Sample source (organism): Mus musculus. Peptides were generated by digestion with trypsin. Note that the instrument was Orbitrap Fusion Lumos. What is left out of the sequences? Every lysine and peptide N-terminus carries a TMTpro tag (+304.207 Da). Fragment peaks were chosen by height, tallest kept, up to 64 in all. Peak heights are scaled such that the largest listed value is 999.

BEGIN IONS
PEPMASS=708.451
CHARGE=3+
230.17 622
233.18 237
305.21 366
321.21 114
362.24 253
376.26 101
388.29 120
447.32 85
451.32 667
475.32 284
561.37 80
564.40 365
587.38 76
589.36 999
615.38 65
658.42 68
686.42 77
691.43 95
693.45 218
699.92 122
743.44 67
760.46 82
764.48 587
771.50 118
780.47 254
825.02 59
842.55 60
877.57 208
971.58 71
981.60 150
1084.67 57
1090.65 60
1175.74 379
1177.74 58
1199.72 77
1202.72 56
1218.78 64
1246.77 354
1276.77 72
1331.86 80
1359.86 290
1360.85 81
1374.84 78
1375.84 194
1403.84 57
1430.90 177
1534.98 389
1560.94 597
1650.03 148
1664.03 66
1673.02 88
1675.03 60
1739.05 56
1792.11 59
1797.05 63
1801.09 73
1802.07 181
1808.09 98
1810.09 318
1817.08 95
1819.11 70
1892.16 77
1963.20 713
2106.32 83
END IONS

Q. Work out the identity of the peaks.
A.
589.36 b3
451.32 y1
764.48 y4
1534.98 y9
1175.74 b6
305.21 tag ion
564.40 y2
1246.77 b7
1359.86 b8
475.32 b2
780.47 b10++
362.24 b1
693.45 y3
877.57 y5
1430.90 b9
771.50 internal PGKAI
1673.02 b11
447.32 a2
1331.86 a8
561.37 a3
686.42 b4
587.38 internal PGK
658.42 a4
743.44 b5
615.38 b7-NH3++
1218.78 a7
825.02 y10++

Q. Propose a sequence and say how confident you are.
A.
  GLNPGKAIAEIK 99%

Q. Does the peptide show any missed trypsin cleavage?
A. The count is 1, after K6.

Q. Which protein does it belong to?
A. Succinate dehydrogenase [ubiquinone] iron-sulfur subunit, mitochondrial (Sdhb, Q9CQA3), residues 258 to 269.

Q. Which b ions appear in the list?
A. b1, b2, b3, b4, b5, b6, b7, b8, b9, b10 and b11.